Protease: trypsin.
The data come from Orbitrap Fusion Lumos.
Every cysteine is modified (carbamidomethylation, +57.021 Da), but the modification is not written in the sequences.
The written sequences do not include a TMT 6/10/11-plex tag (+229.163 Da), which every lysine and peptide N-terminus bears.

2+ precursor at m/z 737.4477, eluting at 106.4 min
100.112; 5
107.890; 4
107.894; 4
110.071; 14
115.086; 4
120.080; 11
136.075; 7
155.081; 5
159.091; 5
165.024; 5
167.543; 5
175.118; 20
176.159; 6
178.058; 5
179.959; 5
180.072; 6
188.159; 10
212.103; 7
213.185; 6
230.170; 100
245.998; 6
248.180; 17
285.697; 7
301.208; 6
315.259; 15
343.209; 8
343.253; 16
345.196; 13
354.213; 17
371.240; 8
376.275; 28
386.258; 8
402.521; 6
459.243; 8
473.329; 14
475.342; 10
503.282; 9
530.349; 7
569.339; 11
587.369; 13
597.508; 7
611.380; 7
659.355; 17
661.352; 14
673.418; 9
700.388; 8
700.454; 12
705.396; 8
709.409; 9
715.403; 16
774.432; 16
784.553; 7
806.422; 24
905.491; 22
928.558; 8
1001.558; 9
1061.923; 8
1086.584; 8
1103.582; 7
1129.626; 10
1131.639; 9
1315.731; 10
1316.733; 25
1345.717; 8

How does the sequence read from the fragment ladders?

For the precursor at m/z 737.4477 in charge state 2+, the neutral mass is 1472.881 Da.

Here is the y series, read from the C-terminus and starting from water plus a proton (19.018):
y1 376.275: +357.257 = K(+229.16)
y2 473.329: +97.054 = P
y3 530.349: +57.020 = G
y4 587.369: +57.020 = G
y5 700.454: +113.085 = L/I
y? 1131.639: +431.185 = unidentified residues
How far from the last y ion to MH+? 342.25 = L/I with the terminal +229.16

The b-ion series, read from the N-terminus, with a start of 1.007 (one proton):
b1 343.253: +342.246 = L/I with the terminal +229.16
b2 503.282: +160.029 = C(+57.02)
b4 661.352: +158.070 = perhaps A + S, or G + T (order unknown)
b5 774.432: +113.080 = L/I
b? 1001.558: +227.126 = perhaps A + R, or L/I + N, or Q + V (order unknown)
What remains between the final b ion and the whole peptide (MH+, less water)? 454.32 = perhaps K(+229.16) + P (order unknown)

Putting the steps together: LC(158.070 Da)LLGGPK. This is not a full sequence. L stands for leucine or isoleucine, which have the same mass.

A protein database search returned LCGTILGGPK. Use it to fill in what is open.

GT weighs 158.069, for the gap of 158.070.
Peptide mass: 1472.879 Da (calculated).

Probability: 0.99
Marked peaks:
  212.103 int GGP
  230.170 tag ion
  315.259 a1
  343.253 b1
  376.275 y1
  473.329 y2
  503.282 b2
  530.349 y3
  587.369 y4
  661.352 b4
  700.454 y5
  774.432 b5
  1001.558 b8
  1131.639 y9
Probable co-eluting peptide: DNSLFVPTPVR [z=2] - y1 175.118, y3 371.240, b2 459.243, y5 569.339, b4 659.355, b5 806.422, b6 905.491, y8 928.558, b8 1103.582, y10 1129.626